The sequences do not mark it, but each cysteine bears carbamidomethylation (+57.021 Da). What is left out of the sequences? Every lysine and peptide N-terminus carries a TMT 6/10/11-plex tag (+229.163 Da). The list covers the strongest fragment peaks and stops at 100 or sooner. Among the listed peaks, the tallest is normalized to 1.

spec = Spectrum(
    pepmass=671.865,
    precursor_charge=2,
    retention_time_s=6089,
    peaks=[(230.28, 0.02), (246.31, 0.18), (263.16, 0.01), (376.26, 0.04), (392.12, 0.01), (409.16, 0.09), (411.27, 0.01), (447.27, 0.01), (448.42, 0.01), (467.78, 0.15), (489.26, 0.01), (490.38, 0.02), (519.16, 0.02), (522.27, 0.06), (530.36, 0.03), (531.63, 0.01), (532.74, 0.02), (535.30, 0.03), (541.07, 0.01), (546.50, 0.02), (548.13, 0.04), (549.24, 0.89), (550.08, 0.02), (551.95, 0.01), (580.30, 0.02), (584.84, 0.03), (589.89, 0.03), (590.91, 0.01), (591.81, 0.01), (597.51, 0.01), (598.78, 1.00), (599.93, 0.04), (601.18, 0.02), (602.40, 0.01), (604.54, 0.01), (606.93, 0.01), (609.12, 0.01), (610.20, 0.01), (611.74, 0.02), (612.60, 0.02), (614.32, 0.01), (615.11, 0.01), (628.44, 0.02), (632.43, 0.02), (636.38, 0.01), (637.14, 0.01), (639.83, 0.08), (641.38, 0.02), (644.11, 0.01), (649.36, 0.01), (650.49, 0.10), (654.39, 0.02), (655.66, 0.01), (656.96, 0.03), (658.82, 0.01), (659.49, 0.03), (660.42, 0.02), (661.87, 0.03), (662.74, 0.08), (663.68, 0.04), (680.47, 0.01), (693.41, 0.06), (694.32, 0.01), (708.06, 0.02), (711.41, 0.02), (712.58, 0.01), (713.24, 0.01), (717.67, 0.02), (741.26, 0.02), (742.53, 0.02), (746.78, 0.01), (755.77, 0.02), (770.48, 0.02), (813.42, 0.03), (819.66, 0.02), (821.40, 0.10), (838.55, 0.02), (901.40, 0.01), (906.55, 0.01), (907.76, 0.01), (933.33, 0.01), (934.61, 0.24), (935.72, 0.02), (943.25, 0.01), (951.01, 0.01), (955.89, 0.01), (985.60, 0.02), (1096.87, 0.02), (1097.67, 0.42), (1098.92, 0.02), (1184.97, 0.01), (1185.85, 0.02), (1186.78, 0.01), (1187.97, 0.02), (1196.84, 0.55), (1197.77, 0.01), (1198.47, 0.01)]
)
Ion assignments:
246.31	y2 +VQ
409.16	y3 +Y
522.27	y4 +L
650.49	y5 +Q
813.42	y6 +Y
530.36	b3 +QTA
693.41	b4 +Y
821.40	b5 +Q
934.61	b6 +L
1097.67	b7 +Y
1196.84	b8 +V
632.43	y5-H2O
694.32	b4 iso1
935.72	b6 iso1
1197.77	b8 iso1
Call: QTAYQLYVQ
Confidence: 99%
Could also be: -
Monoisotopic mass: 1341.7132 Da
Matched intensity: 35%
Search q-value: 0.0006
Precursor neutral mass: 1341.715 Da
Termini: one end was not made by the enzyme

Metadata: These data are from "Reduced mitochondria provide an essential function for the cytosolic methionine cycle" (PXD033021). Species: Paratrimastix pyriformis. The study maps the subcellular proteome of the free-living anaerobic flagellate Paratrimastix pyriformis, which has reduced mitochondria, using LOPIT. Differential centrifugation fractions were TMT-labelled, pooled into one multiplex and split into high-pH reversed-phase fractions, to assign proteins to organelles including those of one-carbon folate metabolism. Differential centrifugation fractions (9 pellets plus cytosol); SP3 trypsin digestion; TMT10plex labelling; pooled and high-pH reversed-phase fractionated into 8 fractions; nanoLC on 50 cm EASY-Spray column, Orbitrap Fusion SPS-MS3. The sample: material: cells; tmt channels: differential centrifugation subcellular fractions (LOPIT). The digesting enzyme was trypsin. Spectra were recorded on Orbitrap Fusion using CID fragmentation. MS2 resolution: low (0.5 m/z tolerance).